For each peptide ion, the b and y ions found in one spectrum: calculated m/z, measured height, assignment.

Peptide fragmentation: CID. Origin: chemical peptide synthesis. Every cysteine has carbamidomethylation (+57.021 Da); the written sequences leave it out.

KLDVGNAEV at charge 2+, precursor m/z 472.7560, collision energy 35
228.644	1% "b4++"
242.186	3% "b2"
247.129	7% "y2"
257.155	1% "b5++"
314.177	1% "b6++"
318.166	6% "y3"
349.695	7% "b7++"
357.213	10% "b3"
414.217	41% "b8++"
432.209	2% "y4"
456.282	21% "b4"
489.230	9% "y5"
513.303	2% "b5"
588.299	6% "y6"
627.346	14% "b6"
698.383	26% "b7"
703.326	4% "y7"
816.410	1% "y8"
827.426	100% "b8"

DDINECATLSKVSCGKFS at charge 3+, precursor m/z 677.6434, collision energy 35
191.110	1% "y3++"
231.061	3% "b2"
253.118	3% "y2"
343.152	5% "y6++"
344.145	5% "b3"
381.213	1% "y3"
438.235	4% "y4"
456.734	4% "y8++"
458.188	4% "b4"
500.250	5% "y9++"
556.792	5% "y10++"
587.231	9% "b5"
598.265	6% "y5"
607.316	10% "y11++"
642.834	31% "y12++"
685.297	6% "y6"
717.332	3% "b13++"
722.850	13% "y13++"
747.261	3% "b6"
784.366	7% "y7"
787.371	31% "y14++"
797.348	3% "b14++"
818.299	4% "b7"
825.859	4% "b15++"
844.393	100% "y15++"
889.906	8% "b16++"
900.935	38% "y16++"
912.461	15% "y8"
919.346	3% "b8"
958.448	2% "y17++"
999.493	1% "y9"
1032.430	2% "b9"
1112.577	1% "y10"
1119.462	2% "b10"
1213.625	1% "y11"
1247.557	1% "b11"
1346.626	1% "b12"
1433.658	1% "b13"

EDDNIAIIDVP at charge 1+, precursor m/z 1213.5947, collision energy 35
360.104	1% "b3"
443.250	1% "y4"
556.334	1% "y5"
587.231	1% "b5"
627.371	1% "y6"
658.268	1% "b6"
740.455	1% "y7"
771.352	4% "b7"
854.498	1% "y8"
884.436	5% "b8"
969.525	2% "y9"
999.463	8% "b9"
1084.552	1% "y10"
1098.531	100% "b10"

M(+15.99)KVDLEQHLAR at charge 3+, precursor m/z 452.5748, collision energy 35
175.119	13% "y1"
180.124	1% "y3++"
188.107	1% "b3++"
246.156	31% "y2"
248.653	24% "y4++"
276.138	21% "b2"
302.162	3% "b5++"
312.682	18% "y5++"
359.240	62% "y3"
366.683	12% "b6++"
375.206	17% "b3"
377.204	9% "y6++"
430.713	14% "b7++"
433.746	100% "y7++"
490.233	55% "b4"
491.259	85% "y8++"
496.299	63% "y4"
499.242	32% "b8++"
540.793	95% "y9++"
555.784	15% "b9++"
591.303	9% "b10++"
603.317	14% "b5"
604.841	20% "y10++"
624.358	27% "y5"
732.360	34% "b6"
753.400	5% "y6"
860.418	12% "b7"
866.484	2% "y7"
981.511	3% "y8"
997.477	1% "b8"

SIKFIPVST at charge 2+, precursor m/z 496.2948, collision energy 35
201.123	3% "b2"
207.098	17% "y2"
306.166	1% "y3"
329.218	2% "b3"
343.715	1% "b6++"
393.250	3% "b7++"
403.219	96% "y4"
436.766	28% "b8++"
476.287	3% "b4"
516.303	3% "y5"
589.371	100% "b5"
663.371	5% "y6"
686.424	1% "b6"
785.492	52% "b7"
791.466	11% "y7"
872.524	16% "b8"
904.550	1% "y8"